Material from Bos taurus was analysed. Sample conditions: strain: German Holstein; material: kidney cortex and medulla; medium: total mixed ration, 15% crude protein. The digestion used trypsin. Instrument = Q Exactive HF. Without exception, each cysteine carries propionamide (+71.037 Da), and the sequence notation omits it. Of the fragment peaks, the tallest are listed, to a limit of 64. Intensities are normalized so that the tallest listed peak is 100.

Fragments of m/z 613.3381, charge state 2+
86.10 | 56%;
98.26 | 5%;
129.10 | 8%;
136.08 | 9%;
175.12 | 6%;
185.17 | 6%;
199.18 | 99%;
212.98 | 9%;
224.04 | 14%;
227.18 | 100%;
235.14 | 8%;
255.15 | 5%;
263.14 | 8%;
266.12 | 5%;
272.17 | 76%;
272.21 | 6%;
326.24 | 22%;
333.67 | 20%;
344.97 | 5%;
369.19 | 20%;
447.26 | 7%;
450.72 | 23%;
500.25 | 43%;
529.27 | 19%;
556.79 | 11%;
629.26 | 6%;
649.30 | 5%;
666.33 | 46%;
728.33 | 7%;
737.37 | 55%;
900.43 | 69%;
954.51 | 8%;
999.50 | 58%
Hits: {"LIVYAHQEPR": "almost certain, 99%"}
Modified residues: none
Formula: C56H88N16O15
Calculated mass: 1224.6615 Da
Share of listed intensity explained: 92%
Cleavages seen: 8 of 9
Precursor neutral mass: 1224.662 Da
Termini: one end was not made by the enzyme
Order not shown by the fragments: Q7-E8
Marked peaks: 86.10 [Imm-L/I]; 136.08 [Imm-Y]; 175.12 [y1]; 199.18 [a2]; 227.18 [b2]; 235.14 [internal VY-CO]; 255.15 [y2-NH3]; 263.14 [internal VY]; 266.12 [internal HQ]; 272.17 [y2]; 326.24 [b3]; 333.67 [y5^2]; 369.19 [y6^2]; 447.26 [internal IVYA]; 450.72 [y7^2]; 500.25 [y8^2]; 529.27 [y4]; 556.79 [y9^2]; 649.30 [y5-NH3]; 666.33 [y5]; 737.37 [y6]; 900.43 [y7]; 954.51 [b8]; 999.50 [y8]